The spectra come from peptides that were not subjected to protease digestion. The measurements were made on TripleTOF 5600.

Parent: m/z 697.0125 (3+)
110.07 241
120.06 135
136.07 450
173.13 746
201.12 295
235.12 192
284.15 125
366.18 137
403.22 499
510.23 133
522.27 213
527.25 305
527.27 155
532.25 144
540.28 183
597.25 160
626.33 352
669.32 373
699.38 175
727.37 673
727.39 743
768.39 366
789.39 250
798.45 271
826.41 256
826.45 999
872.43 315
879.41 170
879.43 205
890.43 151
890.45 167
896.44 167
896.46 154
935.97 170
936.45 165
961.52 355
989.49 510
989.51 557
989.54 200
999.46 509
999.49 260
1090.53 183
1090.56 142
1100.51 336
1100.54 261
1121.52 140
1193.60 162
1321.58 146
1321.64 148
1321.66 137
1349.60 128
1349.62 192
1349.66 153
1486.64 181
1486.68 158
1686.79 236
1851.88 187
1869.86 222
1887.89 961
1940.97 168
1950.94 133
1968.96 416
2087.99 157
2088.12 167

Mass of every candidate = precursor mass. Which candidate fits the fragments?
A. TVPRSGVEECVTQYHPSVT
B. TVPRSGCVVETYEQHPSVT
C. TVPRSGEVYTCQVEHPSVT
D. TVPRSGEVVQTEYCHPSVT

C (TVPRSGEVYTCQVEHPSVT).

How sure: 99%
Peak identities: 110.07 Imm-H, 120.06 y_1, 136.07 Imm-Y, 173.13 a_2, 201.12 b_2, 366.18 internal-VEH, 403.22 y_4, 522.27 y_5-H2O, 540.28 y_5, 626.33 internal-PRSGEV, 669.32 y_6, 699.38 a_7, 727.37 b_7, 768.39 y_7, 798.45 a_8, 826.45 b_8, 879.43 y_8-NH3, 896.44 y_8, 935.97 b_17++, 936.45 y_17-NH3++, 961.52 a_9, 989.51 b_9, 999.46 y_9, 1090.56 b_10, 1100.51 y_10, 1193.60 b_11, 1321.64 b_12, 1686.79 b_15